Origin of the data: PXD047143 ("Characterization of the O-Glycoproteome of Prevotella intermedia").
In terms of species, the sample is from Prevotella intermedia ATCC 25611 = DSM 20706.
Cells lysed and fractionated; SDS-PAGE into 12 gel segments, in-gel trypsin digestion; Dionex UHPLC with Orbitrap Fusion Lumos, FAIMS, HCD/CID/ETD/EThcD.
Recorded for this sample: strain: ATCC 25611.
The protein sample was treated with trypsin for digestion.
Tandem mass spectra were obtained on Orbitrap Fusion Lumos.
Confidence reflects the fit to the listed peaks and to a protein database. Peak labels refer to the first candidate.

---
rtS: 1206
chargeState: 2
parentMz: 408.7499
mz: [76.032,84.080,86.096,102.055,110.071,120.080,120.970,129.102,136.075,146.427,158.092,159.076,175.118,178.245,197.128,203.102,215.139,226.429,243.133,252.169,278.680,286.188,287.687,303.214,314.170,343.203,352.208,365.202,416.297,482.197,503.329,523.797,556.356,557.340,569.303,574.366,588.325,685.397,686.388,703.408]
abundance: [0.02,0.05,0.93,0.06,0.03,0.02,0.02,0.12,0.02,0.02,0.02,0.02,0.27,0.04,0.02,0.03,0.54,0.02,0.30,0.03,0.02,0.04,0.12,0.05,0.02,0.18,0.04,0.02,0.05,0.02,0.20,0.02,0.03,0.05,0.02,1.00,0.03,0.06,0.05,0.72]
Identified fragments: y5 (574.366); immonium L/I (86.096); y6 (703.408); a2 (215.139); b2 (243.133); y1 (175.118); y4 (503.329); y6-18^2+ (343.203); y5^2+ (287.687); y6-18 (685.397); immonium E (102.055); y3 (416.297); immonium K-17 (84.080); y5-17 (557.340); y6-17 (686.388); y2 (303.214); y6^2+ (352.208); y2-17 (286.188); y4^2+ (252.169); y5-18 (556.356); y5-18^2+ (278.680); y1-17 (158.092); int. AS (159.076); b3 (314.170)
Sequence: IEASIKR
Probability correct: 0.99
Modifications: none
Monoisotopic mass: 815.4865 Da
Precursor error: -1.5 ppm
Observed mass: 815.485 Da
Residues whose order the peaks leave open: none